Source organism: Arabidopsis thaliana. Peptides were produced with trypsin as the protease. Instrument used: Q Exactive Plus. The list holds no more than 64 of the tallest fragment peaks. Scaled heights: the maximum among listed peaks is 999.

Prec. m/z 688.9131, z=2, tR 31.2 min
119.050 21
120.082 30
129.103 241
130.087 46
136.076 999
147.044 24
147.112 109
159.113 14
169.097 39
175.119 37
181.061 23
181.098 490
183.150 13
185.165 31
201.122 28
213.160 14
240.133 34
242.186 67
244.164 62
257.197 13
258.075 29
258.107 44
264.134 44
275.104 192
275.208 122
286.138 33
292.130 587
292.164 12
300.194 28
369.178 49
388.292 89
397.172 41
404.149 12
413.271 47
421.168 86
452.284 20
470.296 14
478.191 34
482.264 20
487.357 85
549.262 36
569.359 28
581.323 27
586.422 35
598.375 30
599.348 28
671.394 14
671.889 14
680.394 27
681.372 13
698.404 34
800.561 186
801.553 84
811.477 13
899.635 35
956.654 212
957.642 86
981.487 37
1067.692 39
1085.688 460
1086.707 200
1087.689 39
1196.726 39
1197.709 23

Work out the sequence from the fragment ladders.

The 2+ precursor at m/z 688.9131 corresponds to a neutral mass of 1375.812 Da.

Take water plus a proton (19.018) as the start and read the y series from the C-terminus:
y1 147.112: +128.094 = K
y2 275.208: +128.096 = K
y3 388.292: +113.084 = L/I
y4 487.357: +99.065 = V
y5 586.422: +99.065 = V
y7 800.561: +214.139 = perhaps L/I + T (order unknown)
y8 899.635: +99.074 = V
y9 956.654: +57.019 = G
y10 1085.688: +129.034 = E
From the final y ion to the full peptide (MH+): 291.13 = perhaps Q + Y (order unknown)

b ladder, read from the N-terminal end, beginning with a proton (1.007):
b2 292.130: +291.123 = perhaps Q + Y (order unknown)
b3 421.168: +129.038 = E
b4 478.191: +57.023 = G

From these steps alone: <gap 291.123>EGV<gap 214.139>VVLKK. L stands for leucine or isoleucine, which have the same mass.

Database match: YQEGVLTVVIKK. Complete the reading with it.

Gap 291.123 -> YQ (291.122)
Gap 214.139 -> LT (214.132)
The peptide's calculated mass is 1375.808 Da.

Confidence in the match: 99%
Assigned peaks:
m/z 147.112: y1
m/z 275.208: y2
m/z 388.292: y3
m/z 487.357: y4
m/z 586.422: y5
m/z 800.561: y7
m/z 899.635: y8
m/z 956.654: y9
m/z 1085.688: y10
m/z 292.130: b2
m/z 421.168: b3
m/z 478.191: b4
m/z 129.103: y1-H2O
m/z 130.087: y1-NH3
m/z 257.197: y2-H2O
m/z 1067.692: y10-H2O
m/z 1196.726: y11-NH3
m/z 598.375: y11-H2O 2+
m/z 275.104: b2-NH3
m/z 404.149: b3-NH3
m/z 264.134: a2
m/z 680.394: p-NH3 2+
m/z 185.165: internal VL-CO
m/z 201.122: internal TV
m/z 213.160: internal VL
m/z 242.186: internal IK
m/z 258.107: internal QE
m/z 286.138: internal EGV
m/z 300.194: internal TVV
m/z 136.076: immonium Y